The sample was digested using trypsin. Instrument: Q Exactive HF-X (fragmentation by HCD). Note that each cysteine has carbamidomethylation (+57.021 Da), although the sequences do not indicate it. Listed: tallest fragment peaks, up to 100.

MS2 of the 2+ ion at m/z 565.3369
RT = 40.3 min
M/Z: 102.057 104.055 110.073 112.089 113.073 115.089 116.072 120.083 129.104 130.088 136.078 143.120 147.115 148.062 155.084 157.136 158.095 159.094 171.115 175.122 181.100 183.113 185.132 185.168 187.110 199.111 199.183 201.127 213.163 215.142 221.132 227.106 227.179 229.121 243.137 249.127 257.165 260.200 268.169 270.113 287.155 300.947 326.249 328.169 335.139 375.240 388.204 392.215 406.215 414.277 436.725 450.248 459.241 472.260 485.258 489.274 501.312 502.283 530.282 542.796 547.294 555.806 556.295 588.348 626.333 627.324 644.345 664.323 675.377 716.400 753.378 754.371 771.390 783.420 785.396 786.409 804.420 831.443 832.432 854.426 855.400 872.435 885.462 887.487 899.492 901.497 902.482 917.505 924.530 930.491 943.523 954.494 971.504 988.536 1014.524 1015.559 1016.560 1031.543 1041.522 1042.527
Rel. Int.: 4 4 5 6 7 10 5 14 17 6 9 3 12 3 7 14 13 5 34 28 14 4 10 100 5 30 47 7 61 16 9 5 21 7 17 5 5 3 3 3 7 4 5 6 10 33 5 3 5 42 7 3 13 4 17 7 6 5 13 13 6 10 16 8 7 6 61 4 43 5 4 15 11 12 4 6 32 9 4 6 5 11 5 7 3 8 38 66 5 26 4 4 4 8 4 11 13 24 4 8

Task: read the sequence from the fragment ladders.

Precursor record: m/z 565.3369 | charge 2+ | neutral mass 1128.659 Da.

y ladder, read from the C-terminal end, beginning with water plus a proton (19.018):
y1 147.115: +128.097 = K
y2 260.200: +113.085 = L/I
y4 414.277: +154.077 = tentatively G + P, order unknown
y5 501.312: +87.035 = S
y6 588.348: +87.036 = S
y7 675.377: +87.029 = S
y8 804.420: +129.043 = E
y9 917.505: +113.085 = L/I
What remains between the final y ion and the whole peptide (MH+)? 212.16 = tentatively L/I + V, order unknown

The b ladder begins at 1.007 (a proton) and is read from the N-terminus:
b2 213.163: +212.156 = tentatively L/I + V, order unknown
b3 326.249: +113.086 = L/I
b(n) 716.400: +390.151 = a stretch of undetermined residues

Reading, N- to C-terminus: <212.156>LESSS<154.077>LK (unresolved stretches are given as masses). Each L may be isoleucine.

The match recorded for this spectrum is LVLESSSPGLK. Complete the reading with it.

LV accounts for the 212.156 gap (calc. 212.152).
PG accounts for the 154.077 gap (calc. 154.074).
Total: 1128.639 Da calculated, 1128.659 Da from the precursor.

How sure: confident
Identified fragments: a2 (185.168), y9 (917.505), b2 (213.163), y7 (675.377), y4 (414.277), y8 (804.420), y1-H2O (129.104), y1 (147.115), y6 (588.348), y5 (501.312), y8-H2O (786.409), y1-NH3 (130.088), b3 (326.249), b7 (716.400), immonium E (102.057), y2 (260.200), y9-H2O 2+ (450.248), y9-H2O (899.492), int. PGL (268.169)